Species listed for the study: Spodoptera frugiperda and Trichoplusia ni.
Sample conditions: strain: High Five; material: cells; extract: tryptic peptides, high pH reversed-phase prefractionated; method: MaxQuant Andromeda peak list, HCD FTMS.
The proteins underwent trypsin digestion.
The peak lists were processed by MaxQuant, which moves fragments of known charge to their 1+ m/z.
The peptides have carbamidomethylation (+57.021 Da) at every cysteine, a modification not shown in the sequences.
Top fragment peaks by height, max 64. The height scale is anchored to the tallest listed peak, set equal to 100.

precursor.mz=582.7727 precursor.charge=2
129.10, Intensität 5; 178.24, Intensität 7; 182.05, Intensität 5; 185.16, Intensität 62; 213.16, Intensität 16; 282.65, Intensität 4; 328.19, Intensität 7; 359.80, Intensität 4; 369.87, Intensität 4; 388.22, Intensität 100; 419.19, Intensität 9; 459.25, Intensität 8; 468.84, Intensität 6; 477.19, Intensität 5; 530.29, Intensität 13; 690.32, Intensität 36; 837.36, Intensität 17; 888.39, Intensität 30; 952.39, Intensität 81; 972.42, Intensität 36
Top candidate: VLDM(+15.99)CAAPGSK
Posterior probability: 0.99
PTMs: oxidation on M4; Calculated mass: 1163.5315 Da; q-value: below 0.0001; Measured neutral mass: 1163.531 Da
Peak annotations: 388.22 is y4, 459.25 is y5, 530.29 is y6, 690.32 is y7, 837.36 is y8, 419.19 is y8 2+, 952.39 is y9, 213.16 is b2, 328.19 is b3, 129.10 is y1-H2O, 888.39 is y9-CH4SO, 185.16 is a2